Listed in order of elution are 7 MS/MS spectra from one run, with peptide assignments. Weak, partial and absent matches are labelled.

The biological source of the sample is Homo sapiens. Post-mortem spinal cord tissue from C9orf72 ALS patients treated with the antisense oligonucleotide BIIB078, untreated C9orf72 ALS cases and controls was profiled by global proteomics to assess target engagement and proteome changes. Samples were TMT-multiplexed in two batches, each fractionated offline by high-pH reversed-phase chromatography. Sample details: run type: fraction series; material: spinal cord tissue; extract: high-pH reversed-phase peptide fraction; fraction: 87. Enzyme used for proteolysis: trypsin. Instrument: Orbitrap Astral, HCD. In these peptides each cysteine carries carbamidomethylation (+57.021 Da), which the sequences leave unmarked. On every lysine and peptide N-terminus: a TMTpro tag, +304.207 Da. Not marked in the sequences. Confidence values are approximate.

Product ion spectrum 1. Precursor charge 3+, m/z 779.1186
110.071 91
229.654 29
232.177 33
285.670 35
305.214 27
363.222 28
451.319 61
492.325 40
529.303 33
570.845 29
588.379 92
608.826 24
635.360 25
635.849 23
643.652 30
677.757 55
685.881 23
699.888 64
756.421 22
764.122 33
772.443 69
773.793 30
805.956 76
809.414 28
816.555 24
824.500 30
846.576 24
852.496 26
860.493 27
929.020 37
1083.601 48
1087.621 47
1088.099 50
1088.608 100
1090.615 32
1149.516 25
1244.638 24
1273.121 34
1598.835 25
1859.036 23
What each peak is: y1 +K (451.319) | y2 +H (588.379) | y3++ +H (363.222) | y4 +V (824.500) | y10 (1598.835) | b4++ (570.845) | b5++ +E (635.360) | b6++ +E (699.888) | b7++ +I (756.421) | b8++ +V (805.956) | a2 (846.576) | imm. H (110.071) | intact tag (305.214)
ID: KHHEEEIVHHK
Match confidence: 99%
Alternative assignments: none close

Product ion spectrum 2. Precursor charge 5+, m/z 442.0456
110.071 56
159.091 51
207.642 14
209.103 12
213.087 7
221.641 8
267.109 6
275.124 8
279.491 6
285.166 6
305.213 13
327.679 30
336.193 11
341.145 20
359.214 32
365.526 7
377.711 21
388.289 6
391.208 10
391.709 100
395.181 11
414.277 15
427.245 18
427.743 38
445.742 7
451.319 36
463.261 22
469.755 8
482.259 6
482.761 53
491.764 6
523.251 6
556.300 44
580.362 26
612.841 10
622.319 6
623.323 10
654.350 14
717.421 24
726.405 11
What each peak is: y1 +K (451.319) | y2 +E (580.362) | y3 +H (717.421) | y3++ (359.214) | y4++ +H (427.743) | y5++ +A (463.261) | y6++ +W (556.300) | y7++ +L (612.841) | b1++ +H (221.641) | b3 +PD (654.350) | b3++ (327.679) | b4++ +Q (391.709) | b6++ +VT (491.764) | b6-H2O++ (482.761) | a1 (414.277) | int. AH (209.103) | int. PD (213.087) | int. HE (267.109) | int. HH (275.124) | int. PDQ (341.145) | int. WAH (395.181) | imm. H (110.071) | imm. W (159.091) | intact tag (305.213)
ID: HPDQVTLWAHHEK
Match confidence: 99%
Alternative assignments: none close

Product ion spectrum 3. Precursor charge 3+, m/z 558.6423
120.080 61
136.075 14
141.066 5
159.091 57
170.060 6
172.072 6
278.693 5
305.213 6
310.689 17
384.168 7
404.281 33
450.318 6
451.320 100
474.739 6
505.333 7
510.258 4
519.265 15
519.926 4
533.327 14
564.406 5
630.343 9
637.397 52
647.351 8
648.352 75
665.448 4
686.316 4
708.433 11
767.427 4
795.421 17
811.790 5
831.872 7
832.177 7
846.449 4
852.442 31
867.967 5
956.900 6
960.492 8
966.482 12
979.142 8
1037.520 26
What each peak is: y1 +K (451.320) | y2 +W (637.397) | y3 +A (708.433) | b1 +V (404.281) | b2 +E (533.327) | b3 +D (648.352) | b4 +F (795.421) | b5 +G (852.442) | b6 +N (966.482) | b7 +A (1037.520) | y2-NH3++ (310.689) | b3-H2O (630.343) | a2 (505.333) | a4 (767.427) | int. GN (172.072) | imm. F (120.080) | imm. W (159.091) | intact tag (305.213)
ID: VEDFGNAWK
Match confidence: 99%
Alternative assignments: none close

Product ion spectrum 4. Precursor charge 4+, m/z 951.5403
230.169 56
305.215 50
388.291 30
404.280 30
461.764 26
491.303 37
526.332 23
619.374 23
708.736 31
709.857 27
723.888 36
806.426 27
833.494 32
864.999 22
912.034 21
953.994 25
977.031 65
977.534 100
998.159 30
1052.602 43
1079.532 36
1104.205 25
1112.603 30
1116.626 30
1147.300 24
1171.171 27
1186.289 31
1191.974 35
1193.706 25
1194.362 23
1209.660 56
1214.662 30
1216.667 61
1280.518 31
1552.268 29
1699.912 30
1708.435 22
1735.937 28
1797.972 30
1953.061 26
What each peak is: y5++ (461.764) | y12 (1699.912) | y15 +PGV (1953.061) | y15++ (977.031) | y17+++ +LK (833.494) | b3 +SQV (619.374) | b7 (1079.532) | b14++ (1052.602) | y10-NH3++ (723.888) | y15++ isotope (977.534)
ID: SQVETDDLILKPGVVHVIDVDRGEEK
Match confidence: 60%
Alternative assignments: another sequence or form [40%]

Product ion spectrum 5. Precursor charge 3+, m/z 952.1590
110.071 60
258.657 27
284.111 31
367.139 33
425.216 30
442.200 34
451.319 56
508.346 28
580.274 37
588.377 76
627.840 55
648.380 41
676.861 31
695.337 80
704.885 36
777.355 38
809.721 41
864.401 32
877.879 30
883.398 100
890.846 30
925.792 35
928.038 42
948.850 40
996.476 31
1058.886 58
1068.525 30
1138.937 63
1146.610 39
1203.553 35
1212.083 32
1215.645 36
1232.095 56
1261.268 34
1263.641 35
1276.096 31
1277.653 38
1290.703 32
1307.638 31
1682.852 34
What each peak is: y1 +K (451.319) | y2 +H (588.377) | y8 (1290.703) | b4 (695.337) | b6 +MG (883.398) | b7 +I (996.476) | imm. H (110.071)
ID: SGMDMGIVNAGNLPVYDDIHK
Match confidence: 90%
Alternative assignments: none close

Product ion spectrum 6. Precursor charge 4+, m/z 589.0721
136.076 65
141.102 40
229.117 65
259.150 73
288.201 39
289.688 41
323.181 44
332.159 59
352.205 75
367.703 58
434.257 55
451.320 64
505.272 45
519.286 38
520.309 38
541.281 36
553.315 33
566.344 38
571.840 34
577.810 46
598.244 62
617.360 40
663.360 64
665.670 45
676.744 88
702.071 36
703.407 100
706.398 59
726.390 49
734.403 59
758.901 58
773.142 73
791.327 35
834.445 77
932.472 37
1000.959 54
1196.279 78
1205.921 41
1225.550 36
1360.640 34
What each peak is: y1 +K (451.320) | y2 +D (566.344) | y3 +H (703.407) | y3++ (352.205) | y4 +M (834.445) | y9++ (726.390) | b1 +E (434.257) | b3 +TQ (663.360) | b4 +A (734.403) | int. PAY (332.159) | imm. Y (136.076)
ID: ETQAPAYLIDLMHDK
Match confidence: 99%
Alternative assignments: none close

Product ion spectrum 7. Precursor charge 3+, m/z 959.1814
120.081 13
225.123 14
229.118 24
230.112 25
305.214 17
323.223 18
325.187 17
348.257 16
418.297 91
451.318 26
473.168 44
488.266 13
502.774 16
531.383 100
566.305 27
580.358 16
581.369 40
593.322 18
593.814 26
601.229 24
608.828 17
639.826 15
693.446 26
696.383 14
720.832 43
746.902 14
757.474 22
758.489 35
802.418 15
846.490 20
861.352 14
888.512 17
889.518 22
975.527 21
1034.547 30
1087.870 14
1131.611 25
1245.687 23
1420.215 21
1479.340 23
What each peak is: y1 +K (451.318) | y2 +E (580.358) | y3 +L (693.446) | b1 +L (418.297) | b2 +I (531.383) | b4 +PE (757.474) | b5 +M (888.512) | b7 +DQ (1131.611) | int. PEMD (473.168) | int. PEMDQ (601.229) | imm. F (120.081) | intact tag (305.214)
ID: LIPEMDQIFTEVEMTTLEK
Match confidence: 90%
Alternative assignments: none close